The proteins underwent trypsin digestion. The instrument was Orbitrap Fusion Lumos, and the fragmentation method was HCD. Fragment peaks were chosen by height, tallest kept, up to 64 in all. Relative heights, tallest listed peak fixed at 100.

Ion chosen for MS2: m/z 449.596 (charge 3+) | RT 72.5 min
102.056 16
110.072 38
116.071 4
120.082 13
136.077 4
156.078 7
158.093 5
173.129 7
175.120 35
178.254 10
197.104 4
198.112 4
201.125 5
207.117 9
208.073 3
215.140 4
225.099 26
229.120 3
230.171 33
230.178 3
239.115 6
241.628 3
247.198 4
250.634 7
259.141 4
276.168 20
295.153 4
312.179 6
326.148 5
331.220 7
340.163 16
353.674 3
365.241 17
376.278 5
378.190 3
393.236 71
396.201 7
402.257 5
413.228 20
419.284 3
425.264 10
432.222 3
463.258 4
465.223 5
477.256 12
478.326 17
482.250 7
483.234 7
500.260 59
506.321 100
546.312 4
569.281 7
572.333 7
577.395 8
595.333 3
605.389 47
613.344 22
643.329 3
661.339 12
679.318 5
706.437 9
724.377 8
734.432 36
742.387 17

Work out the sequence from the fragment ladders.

From precursor m/z 449.596 and charge 3+, the neutral mass comes to 1345.766 Da.

y series, read from the C-terminus, beginning at water plus a proton (19.018):
y1 175.120: +156.102 = R
y2 276.168: +101.048 = T
y3 413.228: +137.060 = H
y4 500.260: +87.032 = S
y5 613.344: +113.084 = L/I
y6 742.387: +129.043 = E
How far from the last y ion to MH+? 604.39 = an unread stretch

b-ion ladder, read starting at the N-terminus, from a single proton (1.007):
b1 393.236: +392.229 = Y with the terminal +229.16
b2 506.321: +113.085 = L/I
b3 605.389: +99.068 = V
b4 734.432: +129.043 = E

Peptide match [TMT6plex]-YLVEISHTR; calc. mass 1345.756 Da. The mass differences alone cannot distinguish L from I.

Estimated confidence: almost certain
Identified fragments: 102.056: Imm-E, 110.072: Imm-H, 136.077: Imm-Y, 158.093: y1-NH3, 173.129: IS-CO internal, 175.120: y1, 197.104: SH-CO internal, 198.112: y3-H2O(2+), 201.125: IS internal, 207.117: y3(2+), 225.099: SH internal, 229.120: VE internal, 230.171: intact tag, 239.115: HT internal, 241.628: y4-H2O(2+), 250.634: y4(2+), 259.141: y2-NH3, 276.168: y2, 326.148: SHT internal, 365.241: a1, 393.236: b1, 396.201: y3-NH3, 413.228: y3, 478.326: a2, 482.250: y4-H2O, 483.234: y4-NH3, 500.260: y4, 506.321: b2, 577.395: a3, 595.333: y5-H2O, 605.389: b3, 613.344: y5, 706.437: a4, 724.377: y6-H2O, 734.432: b4, 742.387: y6